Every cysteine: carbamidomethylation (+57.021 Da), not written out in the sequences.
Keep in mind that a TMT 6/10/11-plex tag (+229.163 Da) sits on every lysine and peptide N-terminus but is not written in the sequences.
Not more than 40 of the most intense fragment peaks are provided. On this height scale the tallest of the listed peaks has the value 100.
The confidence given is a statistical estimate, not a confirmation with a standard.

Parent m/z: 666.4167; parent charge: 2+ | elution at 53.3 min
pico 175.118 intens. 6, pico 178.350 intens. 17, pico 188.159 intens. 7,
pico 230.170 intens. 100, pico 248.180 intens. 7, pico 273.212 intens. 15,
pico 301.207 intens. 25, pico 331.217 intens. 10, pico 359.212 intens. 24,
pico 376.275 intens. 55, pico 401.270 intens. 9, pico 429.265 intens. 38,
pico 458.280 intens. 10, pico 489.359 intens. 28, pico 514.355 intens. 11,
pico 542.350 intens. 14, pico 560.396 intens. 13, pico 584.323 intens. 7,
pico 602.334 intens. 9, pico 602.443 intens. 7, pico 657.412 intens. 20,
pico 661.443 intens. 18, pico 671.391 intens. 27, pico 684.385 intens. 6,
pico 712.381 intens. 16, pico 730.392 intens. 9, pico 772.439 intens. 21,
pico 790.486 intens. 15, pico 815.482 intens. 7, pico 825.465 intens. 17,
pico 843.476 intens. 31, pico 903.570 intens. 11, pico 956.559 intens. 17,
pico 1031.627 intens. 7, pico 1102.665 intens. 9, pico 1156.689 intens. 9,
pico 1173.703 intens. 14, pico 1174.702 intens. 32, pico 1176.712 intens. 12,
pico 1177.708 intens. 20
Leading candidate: AQLETALK - 99%
PTMs: only the fixed ones
Chemical formula: C54[13C]8H108N12[15N]2O17
Monoisotopic mass: 1330.8226 Da
Precursor mass error: -2.8 ppm
Intensity explained: 68%
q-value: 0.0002
Measured neutral mass: 1330.819 Da
Order not shown by the fragments: none
Labelled peaks: 376.275: y1, 489.359: y2, 560.396: y3, 661.443: y4, 790.486: y5, 903.570: y6, 1031.627: y7, 301.207: b1, 429.265: b2, 542.350: b3, 671.391: b4, 772.439: b5, 843.476: b6, 956.559: b7, 825.465: b6-H2O, 273.212: a1, 401.270: a2, 514.355: a3, 815.482: a6, 657.412: p-H2O²⁺, 230.170: cleaved tag

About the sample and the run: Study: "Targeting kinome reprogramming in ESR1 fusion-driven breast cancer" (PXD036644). The study covers Homo sapiens and Mus musculus. Conditions of this sample: material: patient-derived xenograft tumor; clinical group: ER-positive breast cancer; fraction: 04. Protease for the digest: trypsin. For these measurements the instrument was LTQ Orbitrap and fragmentation was done by HCD.